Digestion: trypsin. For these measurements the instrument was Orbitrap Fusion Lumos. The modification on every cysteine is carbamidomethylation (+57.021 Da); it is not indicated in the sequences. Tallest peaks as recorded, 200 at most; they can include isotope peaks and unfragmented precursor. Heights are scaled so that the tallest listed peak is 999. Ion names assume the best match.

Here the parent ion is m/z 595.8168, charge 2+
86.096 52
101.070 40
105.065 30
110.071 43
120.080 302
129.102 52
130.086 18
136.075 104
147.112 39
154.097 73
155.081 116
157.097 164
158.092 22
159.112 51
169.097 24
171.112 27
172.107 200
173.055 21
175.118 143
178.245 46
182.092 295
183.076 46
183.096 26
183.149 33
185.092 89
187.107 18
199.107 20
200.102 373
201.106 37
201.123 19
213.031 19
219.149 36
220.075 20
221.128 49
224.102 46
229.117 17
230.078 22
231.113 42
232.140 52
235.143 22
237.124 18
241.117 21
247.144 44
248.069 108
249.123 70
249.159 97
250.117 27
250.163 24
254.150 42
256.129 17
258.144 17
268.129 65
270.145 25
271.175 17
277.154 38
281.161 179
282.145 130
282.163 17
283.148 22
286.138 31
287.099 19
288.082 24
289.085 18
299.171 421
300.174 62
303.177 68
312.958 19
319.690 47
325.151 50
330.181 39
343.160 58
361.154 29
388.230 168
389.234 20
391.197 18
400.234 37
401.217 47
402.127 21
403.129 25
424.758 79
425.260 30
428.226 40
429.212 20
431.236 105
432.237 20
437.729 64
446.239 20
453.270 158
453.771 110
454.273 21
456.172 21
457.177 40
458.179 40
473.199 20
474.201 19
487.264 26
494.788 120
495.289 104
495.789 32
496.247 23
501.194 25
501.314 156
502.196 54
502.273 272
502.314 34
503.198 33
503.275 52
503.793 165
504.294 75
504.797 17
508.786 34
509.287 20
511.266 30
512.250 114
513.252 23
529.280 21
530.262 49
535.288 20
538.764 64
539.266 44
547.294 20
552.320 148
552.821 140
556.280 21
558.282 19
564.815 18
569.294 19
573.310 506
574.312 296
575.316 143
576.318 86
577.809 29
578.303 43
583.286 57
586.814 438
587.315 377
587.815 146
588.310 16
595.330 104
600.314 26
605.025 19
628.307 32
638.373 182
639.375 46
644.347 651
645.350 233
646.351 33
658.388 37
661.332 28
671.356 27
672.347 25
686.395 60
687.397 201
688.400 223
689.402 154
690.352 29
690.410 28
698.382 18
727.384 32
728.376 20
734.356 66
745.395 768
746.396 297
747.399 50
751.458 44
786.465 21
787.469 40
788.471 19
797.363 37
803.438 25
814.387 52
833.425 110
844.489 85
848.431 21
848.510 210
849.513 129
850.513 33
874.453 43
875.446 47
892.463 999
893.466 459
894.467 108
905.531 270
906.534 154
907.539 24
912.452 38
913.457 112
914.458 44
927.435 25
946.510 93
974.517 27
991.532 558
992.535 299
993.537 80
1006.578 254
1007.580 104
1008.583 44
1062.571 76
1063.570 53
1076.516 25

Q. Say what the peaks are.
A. 175.118 y1, 232.140 y2, 303.177 y3, 431.236 y4, 502.273 y5, 573.310 y6, 644.347 y7, 745.395 y8, 892.463 y9, 991.532 y10, 1062.571 y11, 200.102 b2, 299.171 b3, 446.239 b4, 158.092 y1-NH3, 556.280 y6-NH3, 727.384 y8-H2O, 874.453 y9-H2O, 437.729 y9-H2O^2+, 487.264 y10-H2O^2+, 182.092 b2-H2O, 183.076 b2-NH3, 281.161 b3-H2O, 282.145 b3-NH3, 428.226 b4-H2O, 429.212 b4-NH3, 529.280 b5-H2O, 530.262 b5-NH3, 600.314 b6-H2O, 671.356 b7-H2O, 101.070 a1, 172.107 a2, 271.175 a3, 586.814 precursor-H2O^2+, 171.112 internal AV, 219.149 internal VF-CO, 221.128 internal FT-CO, 231.113 internal FT-H2O, 247.144 internal VF, 249.123 internal FT, 391.197 internal FTAA, 120.080 imm(F), 183.096 b2-H2O M+1, 201.106 b2 M+1, 282.163 b3-H2O M+1, 283.148 b3-NH3 M+1, 300.174 b3 M+1, 432.237 y4 M+1, 503.275 y5 M+1, 574.312 y6 M+1, 575.316 y6 M+2, 576.318 y6 M+3, 587.315 precursor-H2O^2+ M+1, 587.815 precursor-H2O^2+ M+2, 645.350 y7 M+1, 646.351 y7 M+2, 746.396 y8 M+1, 747.399 y8 M+2, 893.466 y9 M+1, 894.467 y9 M+2, 992.535 y10 M+1, 993.537 y10 M+2, 1063.570 y11 M+1

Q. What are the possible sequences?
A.
1. QAVFTAAAQAGR [0.99]

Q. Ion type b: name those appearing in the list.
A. b2, b3 and b4.

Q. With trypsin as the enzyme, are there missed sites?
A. None were missed.